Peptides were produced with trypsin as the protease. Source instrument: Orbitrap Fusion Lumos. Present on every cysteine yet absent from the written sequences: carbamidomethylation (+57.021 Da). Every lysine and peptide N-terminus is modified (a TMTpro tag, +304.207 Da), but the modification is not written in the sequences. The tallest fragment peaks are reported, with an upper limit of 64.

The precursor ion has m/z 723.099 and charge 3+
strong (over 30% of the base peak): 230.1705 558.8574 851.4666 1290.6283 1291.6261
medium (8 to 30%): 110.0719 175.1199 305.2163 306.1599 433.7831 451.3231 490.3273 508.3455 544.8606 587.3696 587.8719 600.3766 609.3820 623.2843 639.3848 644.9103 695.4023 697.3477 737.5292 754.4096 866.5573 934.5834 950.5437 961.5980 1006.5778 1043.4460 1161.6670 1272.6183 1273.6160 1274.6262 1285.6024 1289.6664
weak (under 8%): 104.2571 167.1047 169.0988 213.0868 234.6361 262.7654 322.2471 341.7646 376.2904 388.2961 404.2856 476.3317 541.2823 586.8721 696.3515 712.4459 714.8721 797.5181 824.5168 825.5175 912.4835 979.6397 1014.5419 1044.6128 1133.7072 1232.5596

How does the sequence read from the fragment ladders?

A neutral mass of 2166.275 Da follows from the precursor at m/z 723.099 with charge 3+.

y ladder, starting at 19.018 for water plus a proton, read from the C-terminus:
y1 451.3231: +432.3053 = K(+304.21)
y2 508.3455: +57.0224 = G
y3 639.3848: +131.0393 = M
y4 754.4096: +115.0248 = D
y5 851.4666: +97.0570 = P
y6 950.5437: +99.0771 = V
From the final y ion to the full peptide (MH+): 1216.74 = an unresolved gap

In the b series, reading runs from the N-terminus and begins at a proton (1.007):
b1 737.5292: +736.5219 = K(+304.21) with the terminal +304.21
b2 866.5573: +129.0281 = E
b3 979.6397: +113.0824 = L/I

The complement of y 950.5437 lies 238.11 from b 979.6397: maybe H + T; order not shown

Sequence with mass gaps: KEL{238.11}VPDMGK. Mass does not tell L from I, so L stands for either.

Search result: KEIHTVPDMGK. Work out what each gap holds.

238.11 Da is HT, whose residues add up to 238.107.
Total: 2166.265 Da calculated, 2166.275 Da from the precursor.

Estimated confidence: 99%
Interpreted peaks:
mz,ion
851.4666,y5
558.8574,b4²⁺
639.3848,y3
433.7831,b2²⁺
600.3766,b5-H2O²⁺
305.2163,tag ion
490.3273,b3²⁺
508.3455,y2
110.0719,imm H
609.3820,b5²⁺
866.5573,b2
950.5437,y6
451.3231,y1
754.4096,y4
737.5292,b1
979.6397,b3